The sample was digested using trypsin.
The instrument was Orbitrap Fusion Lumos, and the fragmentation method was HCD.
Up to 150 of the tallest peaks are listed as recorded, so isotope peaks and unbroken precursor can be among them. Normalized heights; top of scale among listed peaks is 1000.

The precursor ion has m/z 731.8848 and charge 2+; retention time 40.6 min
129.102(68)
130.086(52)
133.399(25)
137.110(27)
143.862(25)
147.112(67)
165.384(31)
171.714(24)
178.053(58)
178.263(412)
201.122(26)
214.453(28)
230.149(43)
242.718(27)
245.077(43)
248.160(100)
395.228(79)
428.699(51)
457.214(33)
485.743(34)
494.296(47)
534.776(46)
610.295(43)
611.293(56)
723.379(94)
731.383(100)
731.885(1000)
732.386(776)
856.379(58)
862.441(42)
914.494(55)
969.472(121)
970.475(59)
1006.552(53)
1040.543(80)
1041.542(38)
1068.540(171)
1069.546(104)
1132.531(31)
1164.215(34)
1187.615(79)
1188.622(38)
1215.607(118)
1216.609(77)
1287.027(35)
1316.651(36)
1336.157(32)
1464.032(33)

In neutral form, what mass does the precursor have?
That works out to 1461.755 Da: (m/z − 1.00728) × 2.

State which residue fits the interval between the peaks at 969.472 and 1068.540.
With a residue mass of 99.068, valine (V) matches the gap of 99.068.

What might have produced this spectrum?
{"EGNRPTNSIVFTK": 0.99}

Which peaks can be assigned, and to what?
147.11 -> y(1) | 248.16 -> y(2) | 395.23 -> y(3) | 494.30 -> y(4) | 1006.55 -> y(9) | 457.21 -> b(4) | 428.70 -> b(8)^2 | 969.47 -> b(9) | 1068.54 -> b(10) | 534.78 -> b(10)^2 | 1215.61 -> b(11) | 1316.65 -> b(12) | 129.10 -> y(1)-H2O | 130.09 -> y(1)-NH3 | 230.15 -> y(2)-H2O | 1040.54 -> a(10) | 1187.62 -> a(11) | 731.89 -> precursor^2 | 201.12 -> SI internal | 732.39 -> precursor^2 isotope | 970.48 -> b(9) isotope | 1041.54 -> a(10) isotope | 1069.55 -> b(10) isotope | 1188.62 -> a(11) isotope | 1216.61 -> b(11) isotope

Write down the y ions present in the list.
y1, y2, y3, y4 and y9.

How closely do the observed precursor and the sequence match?
Calculation gives m/z 731.8861, hence an error of -1.7 ppm.